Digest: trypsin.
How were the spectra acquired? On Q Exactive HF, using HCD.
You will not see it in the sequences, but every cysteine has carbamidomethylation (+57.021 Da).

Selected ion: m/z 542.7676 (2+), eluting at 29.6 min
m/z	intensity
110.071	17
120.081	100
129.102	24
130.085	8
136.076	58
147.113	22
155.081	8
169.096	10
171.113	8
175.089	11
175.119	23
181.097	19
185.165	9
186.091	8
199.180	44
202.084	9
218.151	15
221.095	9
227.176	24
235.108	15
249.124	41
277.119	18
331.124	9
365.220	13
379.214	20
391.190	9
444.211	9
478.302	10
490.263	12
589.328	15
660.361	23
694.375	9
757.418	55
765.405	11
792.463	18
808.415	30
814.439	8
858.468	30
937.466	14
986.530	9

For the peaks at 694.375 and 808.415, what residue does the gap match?
For a gap of 114.040, the match is asparagine (N), with residue mass 114.043.

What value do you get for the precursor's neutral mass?
1083.521 Da, i.e. (m/z − 1.00728) × 2.

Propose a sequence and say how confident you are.
FENSELFAK - high, 99%

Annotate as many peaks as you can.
{"120.081": "imm F", "249.124": "a2", "808.415": "y7", "129.102": "y1-18", "147.113": "y1", "277.119": "b2", "589.328": "y5-18", "218.151": "y2", "937.466": "y8", "365.220": "y3", "478.302": "y4", "694.375": "y6", "444.211": "int NSEL", "331.124": "int ENS", "130.085": "y1-17"}

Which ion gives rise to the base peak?
The peak at m/z 120.081 is imm F: the immonium ion of phenylalanine.

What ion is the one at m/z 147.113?
The ion at m/z 147.113 is y1, corresponding to the last residue (K), charge 1+.

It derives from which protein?
Diaphanous related formin 1 (DIAPH1, A0ABI0NVG4), residues 783 to 791.